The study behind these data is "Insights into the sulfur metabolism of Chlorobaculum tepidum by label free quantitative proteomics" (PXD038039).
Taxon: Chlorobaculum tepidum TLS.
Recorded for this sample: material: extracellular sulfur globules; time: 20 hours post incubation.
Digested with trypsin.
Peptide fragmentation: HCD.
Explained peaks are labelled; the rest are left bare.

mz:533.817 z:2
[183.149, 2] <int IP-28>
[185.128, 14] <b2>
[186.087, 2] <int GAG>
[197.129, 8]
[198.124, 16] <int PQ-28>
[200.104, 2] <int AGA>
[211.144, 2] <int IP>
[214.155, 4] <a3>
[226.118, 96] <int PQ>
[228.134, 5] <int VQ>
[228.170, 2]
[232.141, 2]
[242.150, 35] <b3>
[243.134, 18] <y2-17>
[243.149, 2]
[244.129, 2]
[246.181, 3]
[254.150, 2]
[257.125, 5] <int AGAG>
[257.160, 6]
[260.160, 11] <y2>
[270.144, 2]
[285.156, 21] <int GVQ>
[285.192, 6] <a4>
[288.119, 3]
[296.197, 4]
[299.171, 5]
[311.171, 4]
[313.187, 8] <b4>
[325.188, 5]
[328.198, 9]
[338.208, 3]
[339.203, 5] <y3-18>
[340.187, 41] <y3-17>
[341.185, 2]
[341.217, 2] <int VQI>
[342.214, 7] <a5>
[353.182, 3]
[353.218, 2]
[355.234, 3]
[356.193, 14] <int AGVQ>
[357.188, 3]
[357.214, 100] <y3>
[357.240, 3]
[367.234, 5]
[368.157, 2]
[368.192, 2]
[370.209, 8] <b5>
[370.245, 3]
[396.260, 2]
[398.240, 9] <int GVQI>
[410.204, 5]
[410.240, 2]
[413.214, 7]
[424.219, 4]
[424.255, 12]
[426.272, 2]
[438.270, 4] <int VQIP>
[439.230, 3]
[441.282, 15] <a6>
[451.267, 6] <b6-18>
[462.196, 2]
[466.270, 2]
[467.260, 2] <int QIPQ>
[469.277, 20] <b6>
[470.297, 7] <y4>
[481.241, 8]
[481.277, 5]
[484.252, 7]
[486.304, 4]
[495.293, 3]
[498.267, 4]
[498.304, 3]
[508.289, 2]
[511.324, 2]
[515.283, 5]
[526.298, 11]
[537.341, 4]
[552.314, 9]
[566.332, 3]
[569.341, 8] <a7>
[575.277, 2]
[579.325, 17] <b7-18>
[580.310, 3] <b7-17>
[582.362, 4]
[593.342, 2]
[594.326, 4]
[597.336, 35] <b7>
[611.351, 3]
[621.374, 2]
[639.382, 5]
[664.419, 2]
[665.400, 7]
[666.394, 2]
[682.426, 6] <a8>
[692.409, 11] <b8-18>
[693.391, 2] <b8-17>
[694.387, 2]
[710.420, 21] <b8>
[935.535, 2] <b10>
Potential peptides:
1. LAGAGVQIPQI | secure, 99%
Modifications: none | Calculated mass: 1065.6182 Da | Source protein: Uncharacterized protein (CT1812, Q8KBH5) | Residues: 237-247 | Measured neutral mass: 1065.619 Da | Order not shown by the fragments: L1-A2